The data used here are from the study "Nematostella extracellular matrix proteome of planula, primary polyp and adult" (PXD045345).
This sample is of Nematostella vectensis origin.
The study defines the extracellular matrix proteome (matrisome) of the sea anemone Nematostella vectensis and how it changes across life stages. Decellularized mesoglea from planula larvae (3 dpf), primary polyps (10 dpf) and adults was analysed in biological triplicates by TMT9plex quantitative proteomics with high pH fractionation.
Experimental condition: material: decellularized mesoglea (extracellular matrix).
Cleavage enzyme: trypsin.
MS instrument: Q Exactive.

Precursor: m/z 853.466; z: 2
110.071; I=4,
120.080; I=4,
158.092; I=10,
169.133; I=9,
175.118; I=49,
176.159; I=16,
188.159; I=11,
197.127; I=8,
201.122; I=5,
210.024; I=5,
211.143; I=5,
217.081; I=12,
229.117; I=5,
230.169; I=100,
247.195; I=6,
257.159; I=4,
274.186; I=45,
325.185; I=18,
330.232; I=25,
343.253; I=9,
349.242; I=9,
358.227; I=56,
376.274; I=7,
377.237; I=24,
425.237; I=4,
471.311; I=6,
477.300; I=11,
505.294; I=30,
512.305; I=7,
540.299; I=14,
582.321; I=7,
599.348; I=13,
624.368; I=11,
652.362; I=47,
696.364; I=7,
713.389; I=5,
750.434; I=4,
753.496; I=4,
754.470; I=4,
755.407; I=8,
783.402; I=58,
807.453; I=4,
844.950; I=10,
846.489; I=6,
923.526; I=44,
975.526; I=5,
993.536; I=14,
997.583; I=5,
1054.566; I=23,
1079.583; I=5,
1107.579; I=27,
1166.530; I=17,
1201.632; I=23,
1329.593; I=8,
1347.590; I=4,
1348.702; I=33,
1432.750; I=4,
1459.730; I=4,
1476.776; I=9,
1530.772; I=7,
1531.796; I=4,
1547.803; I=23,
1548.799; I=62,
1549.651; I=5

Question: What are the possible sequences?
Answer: [TMT6plex]-QFFMPLNPVEVR
Match confidence: 99%
Not ruled out: nothing close

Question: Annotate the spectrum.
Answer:
230.169	intact tag
783.402	b4
358.227	b1
175.118	y1
652.362	b3
274.186	y2
923.526	y8
1348.702	y11
505.294	b2
1107.579	b7
330.232	a1
1201.632	y10
1054.566	y9
325.185	internal-PLN
993.536	b6
599.348	y5
624.368	a3
477.300	a2
844.950	prec-NH3(2+)
158.092	y1-NH3
169.133	internal-PV-CO
755.407	a4
197.127	internal-PV
582.321	y5-NH3
696.364	y6-NH3
713.389	y6
975.526	b6-H2O
211.143	internal-PL
1079.583	a7
201.122	internal-VE-CO
229.117	internal-VE
1432.750	b10
1531.796	b11
120.080	F immonium
257.159	y2-NH3
425.237	internal-PVEV

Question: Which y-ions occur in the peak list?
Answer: y1, y2, y5, y6, y8, y9, y10 and y11.